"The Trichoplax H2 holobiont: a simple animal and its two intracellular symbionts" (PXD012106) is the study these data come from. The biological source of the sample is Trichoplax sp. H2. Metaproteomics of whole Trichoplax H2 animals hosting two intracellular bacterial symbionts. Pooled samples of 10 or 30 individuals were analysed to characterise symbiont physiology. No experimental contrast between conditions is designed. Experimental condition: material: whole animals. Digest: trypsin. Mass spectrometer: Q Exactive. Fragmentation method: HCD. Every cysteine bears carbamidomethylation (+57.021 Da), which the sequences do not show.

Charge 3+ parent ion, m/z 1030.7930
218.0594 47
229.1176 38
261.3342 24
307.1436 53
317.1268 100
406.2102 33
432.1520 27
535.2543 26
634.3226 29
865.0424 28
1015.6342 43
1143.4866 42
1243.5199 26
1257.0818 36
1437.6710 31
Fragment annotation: 307.1436 y2 +CK, 406.2102 y3 +V, 535.2543 y4 +E, 634.3226 y5 +V, 1143.4866 y18^2, 218.0594 b2 +CG, 317.1268 b3 +V, 432.1520 b4 +D, 229.1176 internal VE
Ranking:
  CGVDFLICEYFEHVEEATWAVEVCK, probability 0.90
Modified residues: only the fixed ones | Share of listed intensity explained: 68% | Bond coverage: 8 of 24 | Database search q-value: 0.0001 | Protein: Hcy-binding domain-containing protein (TRIADDRAFT_63716, B3RR62) | Residues: 191-215 | Precursor neutral mass: 3089.357 Da